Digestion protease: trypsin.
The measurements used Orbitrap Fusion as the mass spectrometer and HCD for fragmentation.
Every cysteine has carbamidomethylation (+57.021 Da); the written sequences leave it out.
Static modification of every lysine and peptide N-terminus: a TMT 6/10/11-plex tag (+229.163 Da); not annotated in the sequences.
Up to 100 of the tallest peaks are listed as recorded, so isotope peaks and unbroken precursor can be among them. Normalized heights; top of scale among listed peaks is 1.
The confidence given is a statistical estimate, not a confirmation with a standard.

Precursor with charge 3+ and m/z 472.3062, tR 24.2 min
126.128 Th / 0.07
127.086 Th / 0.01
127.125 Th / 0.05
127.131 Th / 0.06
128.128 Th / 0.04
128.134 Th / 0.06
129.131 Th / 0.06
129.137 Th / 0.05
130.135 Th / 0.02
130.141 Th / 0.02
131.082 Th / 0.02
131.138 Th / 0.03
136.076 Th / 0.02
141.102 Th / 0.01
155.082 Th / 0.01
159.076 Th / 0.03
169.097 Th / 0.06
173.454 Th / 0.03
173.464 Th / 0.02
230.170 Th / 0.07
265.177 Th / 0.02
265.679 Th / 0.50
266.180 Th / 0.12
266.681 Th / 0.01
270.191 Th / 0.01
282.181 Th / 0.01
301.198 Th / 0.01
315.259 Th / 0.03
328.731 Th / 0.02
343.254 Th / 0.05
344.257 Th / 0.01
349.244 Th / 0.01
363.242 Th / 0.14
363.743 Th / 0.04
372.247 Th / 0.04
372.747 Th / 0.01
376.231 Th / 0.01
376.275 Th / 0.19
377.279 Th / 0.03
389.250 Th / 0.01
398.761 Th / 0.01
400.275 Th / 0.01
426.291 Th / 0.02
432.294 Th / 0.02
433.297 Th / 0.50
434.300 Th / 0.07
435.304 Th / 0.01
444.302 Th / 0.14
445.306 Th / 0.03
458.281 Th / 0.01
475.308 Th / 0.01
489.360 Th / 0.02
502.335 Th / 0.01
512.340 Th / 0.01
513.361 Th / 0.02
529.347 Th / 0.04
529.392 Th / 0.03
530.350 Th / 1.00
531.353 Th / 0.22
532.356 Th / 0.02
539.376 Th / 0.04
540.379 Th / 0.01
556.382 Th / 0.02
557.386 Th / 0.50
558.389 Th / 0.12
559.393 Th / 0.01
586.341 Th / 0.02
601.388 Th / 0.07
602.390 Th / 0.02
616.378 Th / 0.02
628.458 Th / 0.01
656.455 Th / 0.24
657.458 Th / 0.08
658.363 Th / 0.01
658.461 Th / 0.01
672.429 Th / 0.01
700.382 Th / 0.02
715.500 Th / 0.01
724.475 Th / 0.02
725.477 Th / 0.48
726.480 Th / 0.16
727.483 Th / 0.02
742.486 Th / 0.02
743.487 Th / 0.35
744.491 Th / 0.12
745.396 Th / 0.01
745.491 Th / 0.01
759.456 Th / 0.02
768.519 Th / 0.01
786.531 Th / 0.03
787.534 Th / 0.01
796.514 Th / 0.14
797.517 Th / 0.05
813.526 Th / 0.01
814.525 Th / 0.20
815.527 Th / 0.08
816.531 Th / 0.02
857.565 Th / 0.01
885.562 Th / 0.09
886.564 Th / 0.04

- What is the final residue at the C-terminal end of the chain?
  That is lysine (K).

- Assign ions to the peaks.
  y1 (376.275) | y2 (433.297) | y3 (530.350) | y3(2+) (265.679) | y4 (601.388) | y4(2+) (301.198) | y5 (672.429) | y6 (759.456) | b1 (343.254) | b2 (444.302) | b3 (557.386) | b4 (656.455) | b5 (743.487) | b6 (814.525) | b7 (885.562) | y3-H2O (512.340) | b2-H2O (426.291) | b3-H2O (539.376) | b5-H2O (725.477) | b6-H2O (796.514) | a1 (315.259) | a3 (529.392) | a4 (628.458) | a6 (786.531) | a7 (857.565) | internal PG-CO (127.086) | internal SA-CO (131.082) | internal AP-CO (141.102) | internal PG (155.082) | internal SA (159.076) | internal AP (169.097) | intact tag (230.170) | tag reporter (126.128) | tag reporter (127.125) | tag reporter (127.131) | tag reporter (128.128) | tag reporter (128.134) | tag reporter (129.131) | tag reporter (129.137) | tag reporter (130.135) | tag reporter (130.141) | tag reporter (131.138) | y3(2+)+i (266.180) | y3(2+)+2i (266.681) | b1+i (344.257) | y1+i (377.279) | y2+i (434.300) | y2+2i (435.304) | b2+i (445.306) | y3+i (531.353) | y3+2i (532.356) | b3-H2O+i (540.379) | b3+i (558.389) | b3+2i (559.393) | y4+i (602.390) | b4+i (657.458) | b4+2i (658.461) | b5-H2O+i (726.480) | b5-H2O+2i (727.483) | b5+i (744.491) | b5+2i (745.491) | a6+i (787.534) | b6-H2O+i (797.517) | b6+i (815.527) | b6+2i (816.531) | b7+i (886.564)

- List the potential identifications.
    ITLVSAAPGK	secure

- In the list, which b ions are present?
  b1, b2, b3, b4, b5, b6 and b7.

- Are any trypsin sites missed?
  Missed cleavages: none.